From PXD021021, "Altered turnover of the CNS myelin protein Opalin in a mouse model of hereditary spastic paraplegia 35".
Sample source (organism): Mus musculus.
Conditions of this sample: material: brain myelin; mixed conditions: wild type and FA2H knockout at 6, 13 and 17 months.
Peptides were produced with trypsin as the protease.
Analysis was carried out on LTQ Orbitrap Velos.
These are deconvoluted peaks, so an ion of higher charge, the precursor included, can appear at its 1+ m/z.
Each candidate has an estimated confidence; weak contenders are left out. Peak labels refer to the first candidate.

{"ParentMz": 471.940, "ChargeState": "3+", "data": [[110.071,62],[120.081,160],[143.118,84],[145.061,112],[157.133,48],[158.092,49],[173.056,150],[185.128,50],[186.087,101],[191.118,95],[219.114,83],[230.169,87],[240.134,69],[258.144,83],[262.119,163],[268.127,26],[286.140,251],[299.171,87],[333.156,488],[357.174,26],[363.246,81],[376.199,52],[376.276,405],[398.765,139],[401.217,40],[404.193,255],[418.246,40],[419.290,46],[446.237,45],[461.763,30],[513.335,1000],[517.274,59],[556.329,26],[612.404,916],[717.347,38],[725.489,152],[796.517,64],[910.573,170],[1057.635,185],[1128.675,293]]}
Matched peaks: imm H (110.071) | imm F (120.081) | a2 (145.061) | internal LA-CO (157.133) | internal NA-CO (158.092) | b2 (173.056) | internal LA (185.128) | internal NA (186.087) | internal AF-CO (191.118) | internal AF (219.114) | intact tag (230.169) | a3 (258.144) | internal FN (262.119) | b3-H2O (268.127) | b3 (286.140) | internal NAI (299.171) | internal AFN (333.156) | b4 (357.174) | y4(2+) (363.246) | y1 (376.276) | y5(2+) (398.765) | internal AFNA (404.193) | internal LAFN (446.237) | y2 (513.335) | y8-NH3(2+) (556.329) | y3 (612.404) | y4 (725.489) | y5 (796.517) | y6 (910.573) | y7 (1057.635) | y8 (1128.675)
Candidates, best first:
  DGLAFNAIVHK[+229.1629] (0.99)
Molecular formula: C62[13C]4H105N16[15N]O17
Monoisotopic mass: 1412.7979 Da
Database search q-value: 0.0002
Protein match: Spectrin beta chain (Sptbn2, Q68FG2)
Protein positions: 207-217
Taxon: Mus musculus